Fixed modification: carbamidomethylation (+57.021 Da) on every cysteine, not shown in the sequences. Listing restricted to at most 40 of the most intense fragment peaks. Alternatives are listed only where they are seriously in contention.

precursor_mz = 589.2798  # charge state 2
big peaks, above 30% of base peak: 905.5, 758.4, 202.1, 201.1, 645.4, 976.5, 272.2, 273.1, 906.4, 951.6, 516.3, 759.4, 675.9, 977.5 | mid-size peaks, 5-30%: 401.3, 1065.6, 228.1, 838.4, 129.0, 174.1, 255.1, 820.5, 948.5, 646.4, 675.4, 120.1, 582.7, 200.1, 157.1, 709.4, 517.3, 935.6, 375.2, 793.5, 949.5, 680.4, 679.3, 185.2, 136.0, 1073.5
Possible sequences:
1. NSAFLEDEPR [confident]
Error: +3.3 ppm
Intensity explained: 55%
Bonds covered: 7 of 9
Source protein: Haloacid dehalogenase domain protein hydrolase (Nmar_1556, A9A5X4)
Position in protein: 211-220
Protein's organism: Nitrosopumilus maritimus
Precursor neutral mass: 1176.545 Da
Residues whose order the peaks leave open: N1-S2, P9-R10
Interpreted peaks: [(272.2, "y(2)"), (401.3, "y(3)"), (516.3, "y(4)"), (645.4, "y(5)"), (758.4, "y(6)"), (905.5, "y(7)"), (976.5, "y(8)"), (202.1, "b(2)"), (157.1, "y(1)-H2O"), (185.2, "b(2)-NH3"), (174.1, "a(2)"), (255.1, "b(3)-H2O or y(2)-NH3"), (120.1, "F immonium"), (517.3, "y(4) M+1"), (646.4, "y(5) M+1"), (759.4, "y(6) M+1"), (977.5, "y(8) M+1")]

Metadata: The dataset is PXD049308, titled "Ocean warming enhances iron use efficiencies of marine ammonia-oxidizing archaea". Source organism: Nitrosopumilus maritimus SCM1. The sample: strain: SCM1; material: whole cells; medium: trace metal clean medium with 1 mM ammonia. Cleavage enzyme: trypsin. The mass spectrometer was Orbitrap Fusion. Low-resolution MS/MS; allow 0.5 m/z on fragment masses.